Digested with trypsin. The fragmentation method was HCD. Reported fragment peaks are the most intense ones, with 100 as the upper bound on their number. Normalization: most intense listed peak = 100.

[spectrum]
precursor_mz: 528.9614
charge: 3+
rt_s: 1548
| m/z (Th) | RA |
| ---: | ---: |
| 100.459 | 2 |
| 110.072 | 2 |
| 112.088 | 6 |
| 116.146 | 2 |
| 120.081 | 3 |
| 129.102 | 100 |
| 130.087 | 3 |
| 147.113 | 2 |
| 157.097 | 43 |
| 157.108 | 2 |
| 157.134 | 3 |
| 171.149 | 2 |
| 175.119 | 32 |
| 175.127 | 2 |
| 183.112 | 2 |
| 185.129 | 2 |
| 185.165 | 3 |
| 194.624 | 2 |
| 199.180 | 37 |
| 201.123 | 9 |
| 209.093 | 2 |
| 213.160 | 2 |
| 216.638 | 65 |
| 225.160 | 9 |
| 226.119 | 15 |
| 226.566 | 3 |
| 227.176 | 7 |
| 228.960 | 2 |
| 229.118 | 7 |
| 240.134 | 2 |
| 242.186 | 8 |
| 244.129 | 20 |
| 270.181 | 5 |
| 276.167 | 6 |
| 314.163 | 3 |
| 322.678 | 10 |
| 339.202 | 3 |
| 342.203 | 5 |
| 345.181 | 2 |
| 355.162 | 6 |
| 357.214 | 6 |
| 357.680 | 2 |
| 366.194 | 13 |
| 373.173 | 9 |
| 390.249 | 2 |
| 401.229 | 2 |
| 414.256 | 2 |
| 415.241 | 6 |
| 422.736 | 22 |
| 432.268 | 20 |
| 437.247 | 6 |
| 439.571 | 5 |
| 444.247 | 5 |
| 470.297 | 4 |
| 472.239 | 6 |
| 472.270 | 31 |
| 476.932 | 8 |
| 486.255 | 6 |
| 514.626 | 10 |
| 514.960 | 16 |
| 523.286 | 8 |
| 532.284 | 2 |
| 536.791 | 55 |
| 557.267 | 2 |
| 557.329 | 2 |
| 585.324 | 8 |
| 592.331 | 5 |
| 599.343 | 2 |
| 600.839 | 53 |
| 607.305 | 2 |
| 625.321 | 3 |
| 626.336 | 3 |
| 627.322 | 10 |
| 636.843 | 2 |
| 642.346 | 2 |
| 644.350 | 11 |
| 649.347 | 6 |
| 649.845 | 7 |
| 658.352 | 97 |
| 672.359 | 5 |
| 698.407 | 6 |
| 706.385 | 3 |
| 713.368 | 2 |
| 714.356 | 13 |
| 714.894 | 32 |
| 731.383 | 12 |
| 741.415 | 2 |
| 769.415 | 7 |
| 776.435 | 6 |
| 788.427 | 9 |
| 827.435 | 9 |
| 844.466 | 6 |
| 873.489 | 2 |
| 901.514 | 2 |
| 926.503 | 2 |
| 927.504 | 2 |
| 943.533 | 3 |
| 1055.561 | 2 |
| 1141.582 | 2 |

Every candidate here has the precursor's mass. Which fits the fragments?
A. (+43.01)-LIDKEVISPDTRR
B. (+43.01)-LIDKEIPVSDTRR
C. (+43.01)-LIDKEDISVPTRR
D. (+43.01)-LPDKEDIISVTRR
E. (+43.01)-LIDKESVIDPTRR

The answer is A.

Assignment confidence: 85%
Annotated peaks: y1 175.119, y3 432.268, y3^2 216.638, y5 644.350, y5^2 322.678, y6 731.383, y6^2 366.194, y7 844.466, y7^2 422.736, y8 943.533, y8^2 472.270, y9^2 536.791, y10^2 600.839, y11^2 658.352, y12^2 714.894, y12^3 476.932, b1 157.097, b2 270.181, b5 642.346, b6 741.415, y1-H2O 157.108, y3-H2O 414.256, y3-NH3 415.241, y5-H2O 626.336, y5-NH3 627.322, y5-NH3^2 314.163, y6-H2O 713.368, y6-NH3 714.356, y6-NH3^2 357.680, y7-NH3 827.435, y8-NH3 926.503, y10-NH3^2 592.331, y11-H2O^2 649.347, y11-NH3^2 649.845, y12-NH3^2 706.385, b5-NH3 625.321, a1 129.102, a2 242.186, a3 357.214, parent-NH3^3 523.286, int(IS-H2O) 183.112, int(VI-CO) 185.165, int(IS) 201.123, int(VI) 213.160, int(ID) 229.118, int(DK) 244.129, int(EVI) 342.203, int(DKE-H2O) 355.162, int(DKE) 373.173, int(KEVI) 470.297, int(DKEV) 472.239, int(IDKE) 486.255, R-NH3 immonium 112.088, y8-NH3 13C 927.504